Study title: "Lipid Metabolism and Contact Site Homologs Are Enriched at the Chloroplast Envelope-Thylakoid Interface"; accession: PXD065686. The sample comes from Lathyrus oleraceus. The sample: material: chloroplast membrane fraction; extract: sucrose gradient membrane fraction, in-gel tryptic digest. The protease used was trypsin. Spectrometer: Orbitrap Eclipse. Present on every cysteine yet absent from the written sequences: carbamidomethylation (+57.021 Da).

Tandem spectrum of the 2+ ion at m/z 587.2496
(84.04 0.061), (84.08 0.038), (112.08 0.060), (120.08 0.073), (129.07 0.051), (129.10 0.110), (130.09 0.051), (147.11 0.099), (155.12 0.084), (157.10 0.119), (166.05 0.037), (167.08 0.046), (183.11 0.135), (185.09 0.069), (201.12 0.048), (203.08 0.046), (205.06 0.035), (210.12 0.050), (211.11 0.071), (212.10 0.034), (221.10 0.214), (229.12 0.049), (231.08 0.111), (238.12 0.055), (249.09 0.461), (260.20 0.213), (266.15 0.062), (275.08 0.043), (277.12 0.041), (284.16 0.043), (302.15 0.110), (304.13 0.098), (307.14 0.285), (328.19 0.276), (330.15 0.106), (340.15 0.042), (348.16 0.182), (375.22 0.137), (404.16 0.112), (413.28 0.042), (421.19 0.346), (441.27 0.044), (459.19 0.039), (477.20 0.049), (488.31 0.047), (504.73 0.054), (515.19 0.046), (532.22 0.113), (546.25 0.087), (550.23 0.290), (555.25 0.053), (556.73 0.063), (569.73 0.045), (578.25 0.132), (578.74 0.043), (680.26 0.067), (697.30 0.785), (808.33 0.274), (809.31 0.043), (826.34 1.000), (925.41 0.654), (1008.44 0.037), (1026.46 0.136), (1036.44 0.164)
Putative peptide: M(ox)TVEFENCK
Probability correct: 0.99
Alternatives: none in contention
Formula: C48H76N12O18S2; Theoretical neutral mass: 1172.4842 Da; Share of listed intensity explained: 75%; Bonds covered: 8 of 8; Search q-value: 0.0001; Residues whose order the peaks leave open: none
Fragment ions:
826.34 → y6
697.30 → y5
925.41 → y7
249.09 → b2
421.19 → y3
550.23 → y4
307.14 → y2
808.33 → y6-H2O
221.10 → a2
348.16 → b3
1026.46 → y8
183.11 → internal-TV-H2O
578.25 → precursor-H2O++
532.22 → y4-H2O
404.16 → y3-NH3
231.08 → b2-H2O
129.10 → y1-H2O
330.15 → b3-H2O
147.11 → y1
120.08 → imm(F)
211.11 → internal-VE-H2O
185.09 → b2-CH4SO
84.04 → imm(E-H2O)
504.73 → y8-H2O++
555.25 → precursor-CH4SO++
130.09 → y1-NH3
229.12 → internal-VE
477.20 → b4
201.12 → internal-TV
275.08 → internal-NC
284.16 → b3-CH4SO
809.31 → y6-NH3
578.74 → precursor-NH3++
340.15 → y5-H2O++
277.12 → internal-EF
459.19 → b4-H2O
84.08 → imm(K-NH3)
1008.44 → y8-H2O